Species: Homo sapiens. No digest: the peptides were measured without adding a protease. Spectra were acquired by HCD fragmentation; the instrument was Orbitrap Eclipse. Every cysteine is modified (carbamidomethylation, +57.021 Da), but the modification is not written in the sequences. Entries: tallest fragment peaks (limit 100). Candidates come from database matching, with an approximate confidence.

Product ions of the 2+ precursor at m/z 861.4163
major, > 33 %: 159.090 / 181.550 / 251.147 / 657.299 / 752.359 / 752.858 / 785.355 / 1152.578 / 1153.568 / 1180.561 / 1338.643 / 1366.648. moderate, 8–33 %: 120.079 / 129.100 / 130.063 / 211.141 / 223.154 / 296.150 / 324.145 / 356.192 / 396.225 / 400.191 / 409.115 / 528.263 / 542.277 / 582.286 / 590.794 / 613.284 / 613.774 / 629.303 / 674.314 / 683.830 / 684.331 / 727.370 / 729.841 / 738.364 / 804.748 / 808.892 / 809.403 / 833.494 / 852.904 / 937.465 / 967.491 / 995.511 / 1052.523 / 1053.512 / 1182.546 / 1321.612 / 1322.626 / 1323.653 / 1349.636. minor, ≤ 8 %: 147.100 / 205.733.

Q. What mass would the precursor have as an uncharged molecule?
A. Subtract 1.00728 from the m/z and multiply the result by 2: 1720.818 Da.

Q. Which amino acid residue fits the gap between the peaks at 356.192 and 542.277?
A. The difference is 186.085, which corresponds to tryptophan (W), residue mass 186.079.

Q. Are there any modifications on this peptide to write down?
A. None.

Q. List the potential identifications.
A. RNEQEQPLGQWHLS (prob. 0.99)

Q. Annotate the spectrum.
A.
y3: 356.192
y4: 542.277
y11: 1322.626
b3: 400.191
b4: 528.263
b5: 657.299
b6: 785.355
b9: 1052.523
b10: 1180.561
b10^2: 590.794
b11: 1366.648
b11^2: 683.830
b12^2: 752.359
b13^2: 808.892
b10-NH3^2: 582.286
b11-NH3: 1349.636
a5: 629.303
a10: 1152.578
precursor-NH3^2: 852.904
int WH-CO: 296.150
int WH: 324.145
int QPLG: 396.225
immonium W: 159.090
b11^2 isotope: 684.331
b12^2 isotope: 752.858

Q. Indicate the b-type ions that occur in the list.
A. b3, b4, b5, b6, b9, b10, b11, b12 and b13.